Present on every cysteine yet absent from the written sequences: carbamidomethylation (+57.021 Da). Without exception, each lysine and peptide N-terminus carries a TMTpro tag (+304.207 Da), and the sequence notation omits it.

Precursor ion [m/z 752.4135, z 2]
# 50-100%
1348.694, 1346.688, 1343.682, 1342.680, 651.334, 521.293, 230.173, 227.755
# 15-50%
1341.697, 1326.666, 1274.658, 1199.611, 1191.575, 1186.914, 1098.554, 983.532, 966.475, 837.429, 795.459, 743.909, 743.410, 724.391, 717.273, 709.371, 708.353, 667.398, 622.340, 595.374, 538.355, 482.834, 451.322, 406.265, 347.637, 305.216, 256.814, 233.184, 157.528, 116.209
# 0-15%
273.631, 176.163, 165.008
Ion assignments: tag ion (305.216); b1 (406.265); y1 (451.322); b2 (521.293); y2 (538.355); b3 (622.340); y3 (667.398); b4 (709.371); precursor-H2O 2+ (743.410); precursor-NH3 2+ (743.909); y4 (795.459); b5 (837.429); b6 (966.475); y6 (983.532); y7 (1098.554)
ID: TDTSQESK
Probability: 0.99
Chemical formula: C50[13C]14H108N12[15N]4O24
Mass error: +3.4 ppm
Intensity explained: 35%
Backbone bonds with an ion: 7 of 7
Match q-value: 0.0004
From protein: Exportin-5 (XPO5, Q9HAV4)
Residues: 209-216
Precursor neutral mass: 1502.812 Da
Order not shown by the fragments: none

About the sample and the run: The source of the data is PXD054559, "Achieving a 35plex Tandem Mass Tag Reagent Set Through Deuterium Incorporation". Taxon: Homo sapiens. Digested with trypsin. Tandem mass spectra were obtained by HCD.